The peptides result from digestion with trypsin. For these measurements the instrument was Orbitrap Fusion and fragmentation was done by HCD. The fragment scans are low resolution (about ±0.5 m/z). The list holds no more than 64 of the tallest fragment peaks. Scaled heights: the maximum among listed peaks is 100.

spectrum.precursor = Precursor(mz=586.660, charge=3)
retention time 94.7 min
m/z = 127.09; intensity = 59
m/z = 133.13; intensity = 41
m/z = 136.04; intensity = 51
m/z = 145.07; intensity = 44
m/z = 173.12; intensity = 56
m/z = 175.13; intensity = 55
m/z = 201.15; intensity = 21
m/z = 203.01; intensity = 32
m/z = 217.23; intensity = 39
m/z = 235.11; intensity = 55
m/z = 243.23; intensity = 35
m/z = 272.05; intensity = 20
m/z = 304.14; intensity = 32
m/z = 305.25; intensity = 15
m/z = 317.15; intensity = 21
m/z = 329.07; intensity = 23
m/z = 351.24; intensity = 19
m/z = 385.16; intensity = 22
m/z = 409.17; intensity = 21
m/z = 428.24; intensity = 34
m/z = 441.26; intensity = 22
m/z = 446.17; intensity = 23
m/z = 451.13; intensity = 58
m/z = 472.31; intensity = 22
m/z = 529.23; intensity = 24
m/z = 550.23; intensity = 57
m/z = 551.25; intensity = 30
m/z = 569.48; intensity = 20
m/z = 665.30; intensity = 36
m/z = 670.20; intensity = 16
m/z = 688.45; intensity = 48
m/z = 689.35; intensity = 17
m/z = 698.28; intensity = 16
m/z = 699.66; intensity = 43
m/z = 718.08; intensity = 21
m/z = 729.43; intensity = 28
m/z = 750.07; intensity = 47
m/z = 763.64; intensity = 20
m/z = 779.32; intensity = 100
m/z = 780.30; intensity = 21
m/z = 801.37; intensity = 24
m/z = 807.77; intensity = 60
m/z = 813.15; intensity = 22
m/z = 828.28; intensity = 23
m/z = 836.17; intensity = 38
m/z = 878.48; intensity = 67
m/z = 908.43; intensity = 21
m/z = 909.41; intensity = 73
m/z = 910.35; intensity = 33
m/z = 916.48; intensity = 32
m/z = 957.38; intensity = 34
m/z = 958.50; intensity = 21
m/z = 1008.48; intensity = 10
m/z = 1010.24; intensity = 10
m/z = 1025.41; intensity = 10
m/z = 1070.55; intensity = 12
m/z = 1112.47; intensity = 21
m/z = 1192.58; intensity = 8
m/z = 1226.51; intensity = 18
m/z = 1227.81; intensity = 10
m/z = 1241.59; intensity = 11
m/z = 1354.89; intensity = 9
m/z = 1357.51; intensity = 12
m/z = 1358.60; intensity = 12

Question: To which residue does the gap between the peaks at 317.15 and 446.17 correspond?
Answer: The observed gap, 129.02, agrees with the residue mass of glutamate (E), 129.04.

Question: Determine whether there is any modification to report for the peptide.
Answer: None.

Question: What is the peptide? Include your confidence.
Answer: {"SGDTVRLIDLLEEGLK": 0.99}

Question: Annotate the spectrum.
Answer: b2-18 at 127.09, b2 at 145.07, y3 at 317.15, y4 at 446.17, y6 at 688.45, y6 isotope at 689.35, y12^2+ at 699.66, b7 at 729.43, y13^2+ or b14^2+ at 750.07, y7 at 801.37, y14^2+ at 807.77, y15^2+ at 836.17, y8 at 916.48, b9 at 957.38, b9 isotope at 958.50, b10 at 1070.55